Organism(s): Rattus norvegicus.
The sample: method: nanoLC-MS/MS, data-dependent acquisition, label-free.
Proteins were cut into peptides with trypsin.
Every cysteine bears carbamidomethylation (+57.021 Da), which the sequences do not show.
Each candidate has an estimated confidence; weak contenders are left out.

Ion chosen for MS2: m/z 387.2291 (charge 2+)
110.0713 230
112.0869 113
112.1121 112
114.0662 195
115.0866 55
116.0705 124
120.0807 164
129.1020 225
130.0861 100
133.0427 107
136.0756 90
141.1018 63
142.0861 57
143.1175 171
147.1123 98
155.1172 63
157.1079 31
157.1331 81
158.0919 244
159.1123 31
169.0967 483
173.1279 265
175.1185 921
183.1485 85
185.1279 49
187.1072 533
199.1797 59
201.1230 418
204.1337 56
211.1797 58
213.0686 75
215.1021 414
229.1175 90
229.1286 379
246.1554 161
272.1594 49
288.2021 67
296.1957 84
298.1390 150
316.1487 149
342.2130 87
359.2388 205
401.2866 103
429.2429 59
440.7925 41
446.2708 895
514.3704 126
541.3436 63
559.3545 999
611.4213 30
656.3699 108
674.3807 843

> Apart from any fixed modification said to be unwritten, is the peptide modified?
No, nothing to report.

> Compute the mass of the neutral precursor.
That works out to 772.444 Da: (m/z − 1.00728) × 2.

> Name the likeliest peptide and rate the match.
1. VDLSIAR [0.99]

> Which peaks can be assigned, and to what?
y5 at 559.3545, y1 at 175.1185, y4 at 446.2708, y6 at 674.3807, a2 at 187.1072, internal LS at 201.1230, b2 at 215.1021, y2-17 at 229.1286, internal LS-28 at 173.1279, y1-17 at 158.0919, y3 at 359.2388, y2 at 246.1554, internal DLS-18 at 298.1390, internal DLS at 316.1487, immonium R-17 at 112.0869, y6-18 at 656.3699, internal DL at 229.1175, y3-17 at 342.2130, internal IA-28 at 157.1331, y5-18 at 541.3436, y4-17 at 429.2429, internal SIA at 272.1594, internal IA at 185.1279, y1-18 at 157.1079

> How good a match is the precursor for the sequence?
Calculated m/z 387.2294 implies an error of -0.8 ppm.

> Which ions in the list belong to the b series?
b2.